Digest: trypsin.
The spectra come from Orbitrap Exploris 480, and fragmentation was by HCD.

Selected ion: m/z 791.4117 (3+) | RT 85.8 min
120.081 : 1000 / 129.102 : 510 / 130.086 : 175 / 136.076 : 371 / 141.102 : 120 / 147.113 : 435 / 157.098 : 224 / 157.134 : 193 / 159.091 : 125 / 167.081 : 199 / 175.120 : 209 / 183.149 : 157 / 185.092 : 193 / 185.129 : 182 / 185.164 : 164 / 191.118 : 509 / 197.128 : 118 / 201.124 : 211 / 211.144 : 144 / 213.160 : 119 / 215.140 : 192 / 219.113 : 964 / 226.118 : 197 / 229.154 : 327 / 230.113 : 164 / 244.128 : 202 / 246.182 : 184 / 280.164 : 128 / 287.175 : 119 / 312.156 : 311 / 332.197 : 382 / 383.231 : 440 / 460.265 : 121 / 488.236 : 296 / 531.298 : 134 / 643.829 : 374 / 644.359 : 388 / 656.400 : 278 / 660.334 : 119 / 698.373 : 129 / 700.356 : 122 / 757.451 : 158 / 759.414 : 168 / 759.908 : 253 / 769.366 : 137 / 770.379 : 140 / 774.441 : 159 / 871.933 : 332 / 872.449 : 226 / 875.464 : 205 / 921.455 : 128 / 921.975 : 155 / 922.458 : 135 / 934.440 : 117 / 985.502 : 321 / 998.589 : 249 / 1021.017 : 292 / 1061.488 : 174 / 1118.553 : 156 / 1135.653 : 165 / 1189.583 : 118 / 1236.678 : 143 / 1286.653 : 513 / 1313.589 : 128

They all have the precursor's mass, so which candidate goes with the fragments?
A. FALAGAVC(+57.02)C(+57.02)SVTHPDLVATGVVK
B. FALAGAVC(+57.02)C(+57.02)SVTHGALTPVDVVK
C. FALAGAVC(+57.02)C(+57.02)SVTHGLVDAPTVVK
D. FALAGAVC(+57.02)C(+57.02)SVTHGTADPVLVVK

B, i.e. FALAGAVC(+57.02)C(+57.02)SVTHGALTPVDVVK.

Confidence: very high
Peak annotations:
120.081 → imm(F)
129.102 → y1-H2O+
130.086 → y1-NH3+
147.113 → y1+
191.118 → a2+
219.113 → b2+
229.154 → y2-NH3+
246.182 → y2+
312.156 → PVD internal
332.197 → b3+
383.231 → ALTP internal
531.298 → b6+
656.400 → y6+
757.451 → y7+
871.933 → y16++
921.455 → y17++
985.502 → y19++
998.589 → y10+
1021.017 → y20++
1135.653 → y11+
1236.678 → y12+